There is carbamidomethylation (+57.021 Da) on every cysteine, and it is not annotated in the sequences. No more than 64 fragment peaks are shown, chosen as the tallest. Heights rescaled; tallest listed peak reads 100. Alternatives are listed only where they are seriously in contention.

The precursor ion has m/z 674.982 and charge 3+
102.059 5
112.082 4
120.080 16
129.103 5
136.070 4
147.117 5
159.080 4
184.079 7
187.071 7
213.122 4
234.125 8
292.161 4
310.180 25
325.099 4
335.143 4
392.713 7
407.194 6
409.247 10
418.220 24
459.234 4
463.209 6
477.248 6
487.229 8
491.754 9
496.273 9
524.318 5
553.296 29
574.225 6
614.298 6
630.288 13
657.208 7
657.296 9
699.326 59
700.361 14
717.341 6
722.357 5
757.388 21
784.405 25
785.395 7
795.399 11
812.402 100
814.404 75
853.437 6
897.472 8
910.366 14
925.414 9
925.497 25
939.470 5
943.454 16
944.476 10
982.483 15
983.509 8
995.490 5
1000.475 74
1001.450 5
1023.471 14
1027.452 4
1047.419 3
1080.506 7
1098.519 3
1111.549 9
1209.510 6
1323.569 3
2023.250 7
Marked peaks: y2+ +YK at 310.180, y3+ +V at 409.247, y4+ +S at 496.273, y5+ +G at 553.296, y6+ +F at 700.361, y7+ +G at 757.388, y8+ +G at 814.404, y9+ +E at 943.454, y10+ +G at 1000.475, b3+ +NFR at 418.220, b5+ +PD at 630.288, b7+ +S[Phospho]L at 910.366, b8+ +L at 1023.471, b9+ +G at 1080.506, b10+ +E at 1209.510, b12+ +GG at 1323.569, y1-H2O+ at 129.103, b6-H3PO4+ at 699.326, b7-H3PO4+ at 812.402, b8-H3PO4+ at 925.497, b9-H3PO4++ at 491.754, b10-H3PO4+ at 1111.549, a2+ at 234.125, GE internal at 187.071, GSVY internal at 407.194, imm(F) at 120.080
Peptide candidates:
1. NFRPDS[Phospho]LLGEGGFGSVYK (99%)
Mods: phosphorylation on S6
Molecular formula: C88H132N23O30P
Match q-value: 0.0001
Precursor neutral mass: 2021.924 Da
Residues the ladder does not order: N1-R3, P4-D5, S6-L7, Y17-K18

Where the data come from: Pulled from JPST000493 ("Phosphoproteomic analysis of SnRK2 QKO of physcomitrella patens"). Sample conditions: organism: Physcomitrella patens. The sample was digested using trypsin. Recorded on TripleTOF 5600.